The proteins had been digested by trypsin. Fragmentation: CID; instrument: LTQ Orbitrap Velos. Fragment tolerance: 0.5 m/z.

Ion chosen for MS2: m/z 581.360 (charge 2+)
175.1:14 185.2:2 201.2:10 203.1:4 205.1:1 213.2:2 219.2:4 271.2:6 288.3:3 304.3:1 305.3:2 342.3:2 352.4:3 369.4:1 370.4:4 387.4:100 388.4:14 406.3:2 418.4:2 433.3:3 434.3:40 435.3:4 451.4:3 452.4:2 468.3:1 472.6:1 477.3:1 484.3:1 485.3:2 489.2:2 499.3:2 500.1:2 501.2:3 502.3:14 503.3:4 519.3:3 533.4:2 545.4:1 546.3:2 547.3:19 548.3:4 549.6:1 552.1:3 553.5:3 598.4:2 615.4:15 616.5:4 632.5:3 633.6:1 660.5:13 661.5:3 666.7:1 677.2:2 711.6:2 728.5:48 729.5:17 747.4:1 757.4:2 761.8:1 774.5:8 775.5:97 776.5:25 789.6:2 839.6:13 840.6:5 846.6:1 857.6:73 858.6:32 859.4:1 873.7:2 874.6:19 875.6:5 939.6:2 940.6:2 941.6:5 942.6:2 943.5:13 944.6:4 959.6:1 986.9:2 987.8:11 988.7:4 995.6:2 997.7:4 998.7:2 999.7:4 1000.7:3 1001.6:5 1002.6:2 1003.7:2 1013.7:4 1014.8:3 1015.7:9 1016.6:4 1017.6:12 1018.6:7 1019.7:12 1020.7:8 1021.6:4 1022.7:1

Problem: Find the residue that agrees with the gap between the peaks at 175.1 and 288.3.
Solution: Gap: 113.2 | Match: leucine or isoleucine (L/I) | Residue mass: 113.1

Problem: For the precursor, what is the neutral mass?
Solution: From (m/z − 1.00728) × 2 we get 1160.705 Da.

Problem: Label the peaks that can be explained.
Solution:
175.1,y1
288.3,y2
387.4,y3
502.3,y4
615.4,y5
728.5,y6
434.3,b1
547.3,b2
660.5,b3
775.5,b4
874.6,b5
987.8,b6
271.2,y2-NH3
370.4,y3-NH3
485.3,y4-NH3
406.3,a1
519.3,a2
632.5,a3
388.4,y3 iso1
435.3,b1 iso1
503.3,y4 iso1
548.3,b2 iso1
616.5,y5 iso1
661.5,b3 iso1
729.5,y6 iso1
776.5,b4 iso1
875.6,b5 iso1
988.7,b6 iso1

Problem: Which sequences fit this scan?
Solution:
1. (itraq8)-ELLDVLR | very high, 99%

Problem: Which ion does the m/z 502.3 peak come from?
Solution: m/z 502.3, ion y4, the last 4 residues (DVLR), charge 1+.

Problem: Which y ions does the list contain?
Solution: y1, y2, y3, y4, y5 and y6.

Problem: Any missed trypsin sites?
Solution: None were missed.

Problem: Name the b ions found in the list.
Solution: b1, b2, b3, b4, b5 and b6.